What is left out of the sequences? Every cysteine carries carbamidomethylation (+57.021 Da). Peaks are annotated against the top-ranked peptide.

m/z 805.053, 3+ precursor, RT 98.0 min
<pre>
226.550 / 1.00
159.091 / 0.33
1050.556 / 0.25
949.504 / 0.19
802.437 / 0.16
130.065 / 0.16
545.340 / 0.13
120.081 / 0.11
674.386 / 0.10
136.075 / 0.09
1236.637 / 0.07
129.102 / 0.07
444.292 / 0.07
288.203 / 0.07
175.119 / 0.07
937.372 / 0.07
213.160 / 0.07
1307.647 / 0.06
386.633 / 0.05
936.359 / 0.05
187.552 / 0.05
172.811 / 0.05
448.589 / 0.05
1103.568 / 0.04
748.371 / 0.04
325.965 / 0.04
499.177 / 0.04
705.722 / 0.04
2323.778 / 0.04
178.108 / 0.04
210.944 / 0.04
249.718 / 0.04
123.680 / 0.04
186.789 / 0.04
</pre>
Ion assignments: 175.12 [y1] | 288.20 [y2] | 444.29 [y4] | 545.34 [y5] | 674.39 [y6] | 802.44 [y7] | 949.50 [y8] | 1050.56 [y9] | 1236.64 [y10] | 936.36 [b9] | 499.18 [b5-NH3] | 213.16 [internal VL] | 120.08 [imm F] | 159.09 [imm W]
Candidates: {"SGNEQFASDVAAWTFQETGVLR": "90%"}
Mods: none; Monoisotopic mass: 2412.1346 Da; Matched intensity: 45%; Neutral mass: 2412.137 Da

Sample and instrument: The sample under study is from Fomitopsis pinicola. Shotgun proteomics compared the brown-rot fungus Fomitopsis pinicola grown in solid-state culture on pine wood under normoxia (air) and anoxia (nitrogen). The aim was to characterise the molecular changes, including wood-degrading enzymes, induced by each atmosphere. The proteins underwent trypsin digestion. The mass spectrometer was Orbitrap Exploris 480.